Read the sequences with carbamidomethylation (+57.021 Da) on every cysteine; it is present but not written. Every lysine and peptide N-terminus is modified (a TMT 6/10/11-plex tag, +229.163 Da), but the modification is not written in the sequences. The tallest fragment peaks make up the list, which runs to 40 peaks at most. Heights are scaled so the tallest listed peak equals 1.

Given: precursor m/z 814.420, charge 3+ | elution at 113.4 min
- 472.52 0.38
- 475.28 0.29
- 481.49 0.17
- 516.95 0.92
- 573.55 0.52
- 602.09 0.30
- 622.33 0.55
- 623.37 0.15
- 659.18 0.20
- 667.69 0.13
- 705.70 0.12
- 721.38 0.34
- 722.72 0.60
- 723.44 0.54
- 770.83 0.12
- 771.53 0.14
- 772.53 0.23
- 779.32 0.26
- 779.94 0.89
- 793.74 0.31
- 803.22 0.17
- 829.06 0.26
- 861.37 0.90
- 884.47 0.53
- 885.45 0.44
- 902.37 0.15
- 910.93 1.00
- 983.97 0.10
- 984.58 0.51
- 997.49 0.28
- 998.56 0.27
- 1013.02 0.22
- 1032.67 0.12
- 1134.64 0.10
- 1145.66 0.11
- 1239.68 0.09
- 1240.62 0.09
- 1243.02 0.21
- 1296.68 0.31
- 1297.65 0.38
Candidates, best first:
* TFHTSSAAIGNQLYVFGGGER: 99%
Calculated mass: 2440.2338 Da
Matched intensity: 59%
Bonds covered: 11 of 20
Source protein: Rab9 effector protein with kelch motifs (RABEPK, Q7Z6M1)
Position in protein: 140-160
Taxon: Homo sapiens
Residues the ladder does not order: T1-A7, G18-R21
Interpreted peaks:
- b(15)²⁺, 910.93
- b(8)²⁺, 516.95
- b(14)²⁺, 861.37
- b(12)²⁺, 722.72
- y(6), 622.33
- y(8), 884.47
- b(9)²⁺, 573.55
- y(7), 721.38
- y(12), 1296.68
- b(10)²⁺, 602.09
- y(5), 475.28
- y(9), 997.49
- b(13)²⁺, 779.32
- b(17)²⁺, 1013.02
- b(11)²⁺, 659.18
- b(7)²⁺, 481.49
- y(6) isotope, 623.37
- y(13)²⁺, 705.70
- b(9), 1145.66
- b(16)²⁺, 983.97
- y(11), 1239.68

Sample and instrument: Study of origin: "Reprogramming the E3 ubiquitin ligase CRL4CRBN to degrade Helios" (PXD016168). Sampled organism(s): Homo sapiens. Experimental condition: run type: fraction series; strain: Jurkat; material: cells; health: T-cell acute lymphoblastic leukemia cell line; time: 4 hours; tmt channels: vehicle (DMSO) x3, ALV1 1 µM, ALV2 1 µM; fraction: 8. Peptides were generated by digestion with trypsin. For these measurements the instrument was Orbitrap Fusion Lumos and fragmentation was done by CID. MS2 resolution: low (0.5 m/z tolerance).